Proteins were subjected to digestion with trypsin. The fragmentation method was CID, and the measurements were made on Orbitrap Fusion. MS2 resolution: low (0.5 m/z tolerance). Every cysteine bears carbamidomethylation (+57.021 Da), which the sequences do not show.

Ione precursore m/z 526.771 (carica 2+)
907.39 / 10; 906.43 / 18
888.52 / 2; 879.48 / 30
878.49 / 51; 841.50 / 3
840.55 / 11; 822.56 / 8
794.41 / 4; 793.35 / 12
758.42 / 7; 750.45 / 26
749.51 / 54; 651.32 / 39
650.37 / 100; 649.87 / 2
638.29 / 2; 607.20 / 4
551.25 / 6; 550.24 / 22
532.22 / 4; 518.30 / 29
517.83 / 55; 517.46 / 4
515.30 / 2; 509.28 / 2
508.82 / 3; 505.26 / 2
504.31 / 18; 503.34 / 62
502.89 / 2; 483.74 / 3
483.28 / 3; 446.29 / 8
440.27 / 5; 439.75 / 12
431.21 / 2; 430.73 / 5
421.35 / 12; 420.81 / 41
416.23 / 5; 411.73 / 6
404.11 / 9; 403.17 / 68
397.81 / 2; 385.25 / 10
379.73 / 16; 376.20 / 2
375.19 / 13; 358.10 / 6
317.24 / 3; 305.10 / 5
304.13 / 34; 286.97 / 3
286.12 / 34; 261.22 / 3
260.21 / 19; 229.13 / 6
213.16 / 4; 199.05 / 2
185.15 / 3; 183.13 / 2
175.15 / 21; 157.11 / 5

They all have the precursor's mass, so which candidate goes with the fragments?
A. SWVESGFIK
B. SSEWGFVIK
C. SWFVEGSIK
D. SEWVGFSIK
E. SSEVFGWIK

Result: E, SSEVFGWIK. The counts of b and y ions that match are 5 for A, 10 for B, 6 for C, 7 for D and 16 for E.

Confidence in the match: 99%
Peak identities: b2-18 at 157.11 | b2 at 175.15 | y2 at 260.21 | b3-18 at 286.12 | b3 at 304.13 | y6^2 or a4 at 375.19 | b4-18 at 385.25 | b4 at 403.17 | b4+i at 404.11 | y7^2 at 439.75 | y3 at 446.29 | y8^2 at 483.28 | y4 at 503.34 | y4+i at 504.31 | precursor-18^2 at 517.83 | b5-18 at 532.22 | b5 at 550.24 | b5+i at 551.25 | b6 at 607.20 | y5 at 650.37 | y5+i at 651.32 | y6 at 749.51 | y6+i at 750.45 | b7 at 793.35 | b7+i at 794.41 | y7 at 878.49 | y7+i at 879.48 | b8-18 at 888.52 | b8 at 906.43 | b8+i at 907.39